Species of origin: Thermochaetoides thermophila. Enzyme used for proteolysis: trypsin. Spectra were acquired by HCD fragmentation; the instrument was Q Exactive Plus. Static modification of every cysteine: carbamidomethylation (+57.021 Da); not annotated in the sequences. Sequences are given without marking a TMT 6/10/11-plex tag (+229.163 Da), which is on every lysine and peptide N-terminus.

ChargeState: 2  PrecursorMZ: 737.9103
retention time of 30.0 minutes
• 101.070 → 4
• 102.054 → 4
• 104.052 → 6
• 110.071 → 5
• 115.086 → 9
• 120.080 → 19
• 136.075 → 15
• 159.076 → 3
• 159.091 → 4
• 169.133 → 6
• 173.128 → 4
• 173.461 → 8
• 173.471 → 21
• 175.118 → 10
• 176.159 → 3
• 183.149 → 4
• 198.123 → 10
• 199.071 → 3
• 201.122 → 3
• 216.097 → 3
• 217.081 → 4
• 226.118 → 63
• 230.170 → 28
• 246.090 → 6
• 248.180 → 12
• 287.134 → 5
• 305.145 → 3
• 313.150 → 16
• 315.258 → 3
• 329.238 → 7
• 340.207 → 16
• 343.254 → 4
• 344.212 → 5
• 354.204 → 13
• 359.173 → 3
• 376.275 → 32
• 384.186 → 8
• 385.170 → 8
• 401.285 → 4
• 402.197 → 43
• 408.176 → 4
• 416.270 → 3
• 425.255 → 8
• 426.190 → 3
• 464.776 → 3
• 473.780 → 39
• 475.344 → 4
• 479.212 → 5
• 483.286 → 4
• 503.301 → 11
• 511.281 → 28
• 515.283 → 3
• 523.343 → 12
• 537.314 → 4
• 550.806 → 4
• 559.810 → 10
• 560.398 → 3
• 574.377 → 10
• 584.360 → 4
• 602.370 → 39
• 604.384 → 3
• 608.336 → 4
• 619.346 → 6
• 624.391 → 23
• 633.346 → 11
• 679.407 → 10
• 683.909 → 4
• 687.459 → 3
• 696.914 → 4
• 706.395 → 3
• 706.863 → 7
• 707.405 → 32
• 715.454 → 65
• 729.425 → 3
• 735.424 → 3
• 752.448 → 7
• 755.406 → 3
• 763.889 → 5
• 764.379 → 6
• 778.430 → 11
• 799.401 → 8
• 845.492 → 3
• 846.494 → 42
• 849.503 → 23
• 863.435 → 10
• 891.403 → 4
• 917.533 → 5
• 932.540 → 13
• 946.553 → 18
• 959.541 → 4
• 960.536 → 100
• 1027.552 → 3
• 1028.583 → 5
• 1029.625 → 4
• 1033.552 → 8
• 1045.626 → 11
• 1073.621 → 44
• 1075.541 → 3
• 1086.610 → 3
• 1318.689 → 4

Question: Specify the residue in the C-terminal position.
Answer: Alanine, i.e. A.

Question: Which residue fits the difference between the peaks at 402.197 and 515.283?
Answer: The residue matching the gap of 113.086 is leucine or isoleucine (L/I), residue mass 113.084.

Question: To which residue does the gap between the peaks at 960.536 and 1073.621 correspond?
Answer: They sit 113.085 apart, and that matches leucine or isoleucine (L/I) (residue mass 113.084).

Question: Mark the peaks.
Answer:
305.145 y3 +QSA
402.197 y4 +P
515.283 y5 +L
329.238 b1 +V
416.270 b2 +S
503.301 b3 +S
602.370 b4 +V
715.454 b5 +I
846.494 b6 +M
960.536 b7 +N
1073.621 b8 +L
159.076 y2-H2O
287.134 y3-H2O
384.186 y4-H2O
385.170 y4-NH3
584.360 b4-H2O
574.377 a4
687.459 a5
932.540 a7
1045.626 a8
313.150 int PQS
359.173 int IMN
101.070 immonium Q
104.052 immonium M
230.170 whole tag

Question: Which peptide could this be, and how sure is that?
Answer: VSSVIMNLPQSA, probability 0.99

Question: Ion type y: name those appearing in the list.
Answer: y3, y4 and y5.

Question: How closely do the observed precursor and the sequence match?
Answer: With a calculated m/z of 737.9105, the error comes to -0.2 ppm.